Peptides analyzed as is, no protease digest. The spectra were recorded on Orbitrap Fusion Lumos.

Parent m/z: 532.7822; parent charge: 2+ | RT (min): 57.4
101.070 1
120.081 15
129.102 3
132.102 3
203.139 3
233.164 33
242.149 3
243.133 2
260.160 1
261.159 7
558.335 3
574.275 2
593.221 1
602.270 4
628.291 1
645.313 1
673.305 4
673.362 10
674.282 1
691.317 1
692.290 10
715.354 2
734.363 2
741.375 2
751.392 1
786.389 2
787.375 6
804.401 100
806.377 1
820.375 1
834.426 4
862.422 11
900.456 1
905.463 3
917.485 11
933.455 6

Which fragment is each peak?
132.102 is y(1), 203.139 is y(2), 558.335 is y(5), 673.362 is y(6), 804.401 is y(7), 917.485 is y(8), 261.159 is b(2), 734.363 is b(6), 862.422 is b(7), 933.455 is b(8), 786.389 is y(7)-H2O, 787.375 is y(7)-NH3, 900.456 is y(8)-NH3, 645.313 is b(5)-H2O, 233.164 is a(2), 834.426 is a(7), 905.463 is a(8), 101.070 is imm Q, 120.081 is imm F

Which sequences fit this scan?
FIMDRAQAL
Confidence: confident, 99%

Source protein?
Transportin-2 (TNPO2, O14787, Homo sapiens), residues 199 to 207.

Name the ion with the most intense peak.
m/z 804.401, ion y(7), the last 7 residues (MDRAQAL), charge 1+.